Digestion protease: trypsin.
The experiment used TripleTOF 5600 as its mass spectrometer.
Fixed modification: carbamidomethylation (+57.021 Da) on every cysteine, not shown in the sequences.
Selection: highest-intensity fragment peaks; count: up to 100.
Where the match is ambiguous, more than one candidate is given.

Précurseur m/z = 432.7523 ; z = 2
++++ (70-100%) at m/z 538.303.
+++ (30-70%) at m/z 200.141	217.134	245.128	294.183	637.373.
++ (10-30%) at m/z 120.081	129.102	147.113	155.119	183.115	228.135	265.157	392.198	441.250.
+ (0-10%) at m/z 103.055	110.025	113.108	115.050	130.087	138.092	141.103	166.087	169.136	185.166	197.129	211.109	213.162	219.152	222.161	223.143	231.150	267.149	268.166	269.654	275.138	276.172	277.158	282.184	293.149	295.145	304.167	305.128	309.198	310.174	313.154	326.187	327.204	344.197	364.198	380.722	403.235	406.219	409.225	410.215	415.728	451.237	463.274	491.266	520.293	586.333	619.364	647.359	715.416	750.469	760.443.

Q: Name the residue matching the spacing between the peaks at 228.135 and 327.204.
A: The gap amounts to 99.069; the matching residue is valine (V) at residue mass 99.068.

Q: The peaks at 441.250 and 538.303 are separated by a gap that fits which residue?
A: gap=97.053; residue=proline (P); residue mass=97.053

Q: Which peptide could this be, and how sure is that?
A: NLVPFFK (very strong, 99%)

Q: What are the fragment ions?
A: y1 147.113; y2 294.183; y3 441.250; y4 538.303; y4(2+) 269.654; y5 637.373; b2 228.135; b3 327.204; y1-H2O 129.102; y1-NH3 130.087; y2-H2O 276.172; y2-NH3 277.158; y4-H2O 520.293; b2-NH3 211.109; b3-NH3 310.174; a2 200.141; int LV-CO 185.166; int VP 197.129; int LV 213.162; int PF-CO 217.134; int PF 245.128; int FF-CO 267.149; int FF 295.145; int VPF 344.197; int PFF 392.198; int VPFF 491.266; imm. F 120.081

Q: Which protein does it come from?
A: TRPM8 channel-associated factor 3 (LOC100358868, G1SF28), residues 871 to 877 (other genes whose proteins hold it: 1).

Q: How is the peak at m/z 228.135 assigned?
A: The ion observed at m/z 228.135 is b2. It represents the first 2 residues (NL), charge 1+.